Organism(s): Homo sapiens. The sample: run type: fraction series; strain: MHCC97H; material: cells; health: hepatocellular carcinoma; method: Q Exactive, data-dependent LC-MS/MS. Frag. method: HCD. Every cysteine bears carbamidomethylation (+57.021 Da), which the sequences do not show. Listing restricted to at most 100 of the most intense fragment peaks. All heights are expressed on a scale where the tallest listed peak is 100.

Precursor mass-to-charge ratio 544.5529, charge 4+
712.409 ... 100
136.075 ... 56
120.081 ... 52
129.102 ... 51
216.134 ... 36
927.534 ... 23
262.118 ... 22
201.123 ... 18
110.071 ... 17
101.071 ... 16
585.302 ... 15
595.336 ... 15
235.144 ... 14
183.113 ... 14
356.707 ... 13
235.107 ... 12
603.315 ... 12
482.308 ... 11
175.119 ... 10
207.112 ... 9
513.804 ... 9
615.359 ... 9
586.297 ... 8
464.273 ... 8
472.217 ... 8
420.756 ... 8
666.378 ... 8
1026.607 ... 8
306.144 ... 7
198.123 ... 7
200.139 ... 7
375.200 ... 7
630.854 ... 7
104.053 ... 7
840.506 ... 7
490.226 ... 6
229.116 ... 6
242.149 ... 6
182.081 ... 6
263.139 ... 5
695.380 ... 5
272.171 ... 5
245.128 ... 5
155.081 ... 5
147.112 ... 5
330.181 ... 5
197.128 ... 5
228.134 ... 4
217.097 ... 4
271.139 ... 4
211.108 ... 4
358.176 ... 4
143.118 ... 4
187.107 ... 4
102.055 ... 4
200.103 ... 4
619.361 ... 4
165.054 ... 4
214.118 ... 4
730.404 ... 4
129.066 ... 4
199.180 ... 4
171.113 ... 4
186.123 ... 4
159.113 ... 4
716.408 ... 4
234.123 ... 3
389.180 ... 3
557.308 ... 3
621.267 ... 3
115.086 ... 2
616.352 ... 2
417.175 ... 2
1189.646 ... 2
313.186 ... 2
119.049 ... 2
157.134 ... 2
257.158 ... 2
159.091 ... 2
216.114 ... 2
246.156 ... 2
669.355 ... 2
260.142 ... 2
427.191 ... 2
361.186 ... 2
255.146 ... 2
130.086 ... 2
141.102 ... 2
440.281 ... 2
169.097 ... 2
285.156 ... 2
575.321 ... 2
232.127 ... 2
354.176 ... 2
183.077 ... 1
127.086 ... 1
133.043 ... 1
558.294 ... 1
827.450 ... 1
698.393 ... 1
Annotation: 101.071 -> imm(Q) | 102.055 -> a1 | 120.081 -> imm(F) | 127.086 -> int(PG-CO) | 129.066 -> int(GA) | 136.075 -> imm(Y) | 155.081 -> int(PG) | 159.113 -> int(VS-CO) | 169.097 -> int(VS-H2O) | 175.119 -> y1 | 187.107 -> int(VS) | 198.123 -> int(SK-H2O) | 200.103 -> int(QA) | 200.139 -> int(NI-CO) | 201.123 -> a2 | 207.112 -> int(AY-CO) | 211.108 -> b2-H2O | 216.134 -> int(SK) | 228.134 -> int(NI) | 229.116 -> b2 | 234.123 -> int(FN-CO) | 235.107 -> int(AY) | 235.144 -> int(YV-CO) | 242.149 -> int(LQ) | 246.156 -> y2 | 262.118 -> int(FN) | 263.139 -> int(YV) | 271.139 -> int(QAA) | 306.144 -> int(AAY) | 313.186 -> int(LQA) | 354.176 -> int(PGAQ) | 356.707 -> y7²⁺ | 358.176 -> b3-H2O | 361.186 -> int(VFN) | 375.200 -> int(FNI) | 420.756 -> y8²⁺ | 464.273 -> y9²⁺ | 472.217 -> b4-H2O | 490.226 -> b4 | 513.804 -> y10²⁺ | 575.321 -> a5 | 585.302 -> b5-H2O | 586.297 -> b5-NH3 | 595.336 -> y11²⁺ | 603.315 -> b5 | 615.359 -> y6 | 630.854 -> y12²⁺ | 666.378 -> y13²⁺ | 695.380 -> y7-NH3 | 698.393 -> b6-H2O | 712.409 -> y7 | 716.408 -> b6 | 730.404 -> y14²⁺ | 840.506 -> y8 | 927.534 -> y9 | 1026.607 -> y10 | 1189.646 -> y11
Possible sequences:
  EVFNILQAAYVSKPGAQLAR (99%)
Mods: none | Molecular formula: C99H159N27O28 | Explained intensity: 75% | Bonds covered: 14 of 19 | Taxon: Homo sapiens | Stretches of unproven order: E1-V2, F3-N4, G15-L18